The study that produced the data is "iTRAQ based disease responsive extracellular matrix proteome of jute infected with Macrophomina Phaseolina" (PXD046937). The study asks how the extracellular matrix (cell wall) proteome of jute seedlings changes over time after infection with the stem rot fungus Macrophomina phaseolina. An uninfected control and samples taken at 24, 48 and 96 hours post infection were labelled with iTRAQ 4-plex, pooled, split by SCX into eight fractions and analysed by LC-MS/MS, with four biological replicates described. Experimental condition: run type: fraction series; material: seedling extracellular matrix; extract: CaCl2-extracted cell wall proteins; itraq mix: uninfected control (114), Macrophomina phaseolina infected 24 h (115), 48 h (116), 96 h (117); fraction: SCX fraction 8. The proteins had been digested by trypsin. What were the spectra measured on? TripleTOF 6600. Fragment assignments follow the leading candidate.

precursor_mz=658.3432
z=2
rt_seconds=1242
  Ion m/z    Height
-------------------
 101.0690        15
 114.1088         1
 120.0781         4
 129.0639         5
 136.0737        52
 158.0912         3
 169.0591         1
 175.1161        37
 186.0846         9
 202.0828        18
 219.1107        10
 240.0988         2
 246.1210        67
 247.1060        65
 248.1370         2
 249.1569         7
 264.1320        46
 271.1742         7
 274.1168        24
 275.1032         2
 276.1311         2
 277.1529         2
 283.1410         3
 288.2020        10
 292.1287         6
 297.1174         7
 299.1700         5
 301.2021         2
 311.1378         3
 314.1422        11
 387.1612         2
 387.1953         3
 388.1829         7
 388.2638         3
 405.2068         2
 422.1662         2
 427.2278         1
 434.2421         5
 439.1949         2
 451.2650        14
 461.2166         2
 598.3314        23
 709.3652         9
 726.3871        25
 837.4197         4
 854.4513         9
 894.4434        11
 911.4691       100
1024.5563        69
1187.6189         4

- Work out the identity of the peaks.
  101.0690 -> a1, 120.0781 -> imm F, 136.0737 -> imm Y, 158.0912 -> y1-NH3, 175.1161 -> y1, 186.0846 -> int(GQ), 248.1370 -> int(QF-CO), 249.1569 -> int(YL-CO), 264.1320 -> a2, 271.1742 -> y2-NH3, 274.1168 -> b2-H2O, 275.1032 -> b2-NH3, 276.1311 -> int(QF), 277.1529 -> int(YL), 283.1410 -> int(FY-CO), 288.2020 -> y2, 292.1287 -> b2, 299.1700 -> int(LGQ), 311.1378 -> int(FY), 314.1422 -> int(GQQ), 387.1953 -> b3-H2O, 388.1829 -> b3-NH3, 405.2068 -> b3, 427.2278 -> int(LGQQ), 434.2421 -> y3-NH3, 439.1949 -> int(QFY), 451.2650 -> y3, 461.2166 -> int(GQQF), 598.3314 -> y4, 709.3652 -> y5-NH3, 726.3871 -> y5, 837.4197 -> y6-NH3, 854.4513 -> y6, 894.4434 -> y7-NH3, 911.4691 -> y7, 1024.5563 -> y8, 1187.6189 -> y9

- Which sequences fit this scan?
  1) QYLGQQFYLR: firm, 99%

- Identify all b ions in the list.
  b2 and b3.